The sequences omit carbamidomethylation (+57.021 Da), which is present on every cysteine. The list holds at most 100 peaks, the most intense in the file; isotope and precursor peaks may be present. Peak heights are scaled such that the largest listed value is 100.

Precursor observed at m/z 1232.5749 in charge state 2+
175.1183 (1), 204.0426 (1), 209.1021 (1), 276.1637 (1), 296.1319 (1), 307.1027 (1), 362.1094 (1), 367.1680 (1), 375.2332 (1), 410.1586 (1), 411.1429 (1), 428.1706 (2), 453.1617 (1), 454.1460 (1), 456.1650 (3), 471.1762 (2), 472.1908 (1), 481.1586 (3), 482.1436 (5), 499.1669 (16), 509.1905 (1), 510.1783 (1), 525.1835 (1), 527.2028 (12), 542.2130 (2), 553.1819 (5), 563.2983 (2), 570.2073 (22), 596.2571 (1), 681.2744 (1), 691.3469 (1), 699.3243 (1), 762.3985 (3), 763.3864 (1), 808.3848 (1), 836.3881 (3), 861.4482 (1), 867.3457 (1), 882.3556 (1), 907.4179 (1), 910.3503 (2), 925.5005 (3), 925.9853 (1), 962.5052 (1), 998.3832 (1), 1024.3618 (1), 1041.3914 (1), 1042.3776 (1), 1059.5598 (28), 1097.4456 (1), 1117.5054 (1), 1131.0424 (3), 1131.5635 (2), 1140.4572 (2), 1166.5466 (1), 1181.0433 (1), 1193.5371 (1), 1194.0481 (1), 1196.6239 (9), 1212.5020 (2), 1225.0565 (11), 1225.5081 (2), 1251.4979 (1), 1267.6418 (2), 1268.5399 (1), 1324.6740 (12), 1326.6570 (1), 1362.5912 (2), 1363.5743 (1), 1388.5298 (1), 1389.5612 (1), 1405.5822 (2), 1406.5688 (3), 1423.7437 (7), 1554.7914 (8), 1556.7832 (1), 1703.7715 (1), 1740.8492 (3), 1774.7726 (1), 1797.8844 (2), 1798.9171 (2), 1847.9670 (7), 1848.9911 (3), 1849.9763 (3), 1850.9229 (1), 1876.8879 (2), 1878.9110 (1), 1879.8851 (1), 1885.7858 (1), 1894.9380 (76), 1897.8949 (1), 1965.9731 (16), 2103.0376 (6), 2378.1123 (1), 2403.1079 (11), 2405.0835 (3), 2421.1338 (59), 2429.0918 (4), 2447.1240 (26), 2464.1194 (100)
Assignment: [Carbamyl]-CGTHAPGWMVGAHPTVAQGMVTR
Posterior probability: 0.80
Measured neutral mass: 2463.135 Da
Annotated peaks: 175.1183 is y1 | 276.1637 is y2 | 375.2332 is y3 | 563.2983 is y5 | 691.3469 is y6 | 762.3985 is y7 | 861.4482 is y8 | 962.5052 is y9 | 1059.5598 is y10 | 1196.6239 is y11 | 1267.6418 is y12 | 1324.6740 is y13 | 1423.7437 is y14 | 1554.7914 is y15 | 1740.8492 is y16 | 1797.8844 is y17 | 1894.9380 is y18 | 1965.9731 is y19 | 2103.0376 is y20 | 1131.0424 is y22^2 | 204.0426 is b1 | 362.1094 is b3 | 499.1669 is b4 | 570.2073 is b5 | 910.3503 is b8 | 1041.3914 is b9 | 1140.4572 is b10 | 1268.5399 is b12 | 1405.5822 is b13 | 1876.8879 is y18-18 | 481.1586 is b4-18 | 471.1762 is a4 | 542.2130 is a5 | 2464.1194 is precursor | 209.1021 is int HA | 296.1319 is int GTH | 367.1680 is int GTHA

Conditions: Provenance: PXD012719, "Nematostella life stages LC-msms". The biological material was derived from Nematostella vectensis. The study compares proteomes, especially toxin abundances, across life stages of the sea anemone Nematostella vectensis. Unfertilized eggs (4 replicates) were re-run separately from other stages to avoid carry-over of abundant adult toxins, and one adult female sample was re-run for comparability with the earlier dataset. The sample was digested using trypsin. For these measurements the instrument was Q Exactive. Note that fragments of known charge are reported as if singly charged.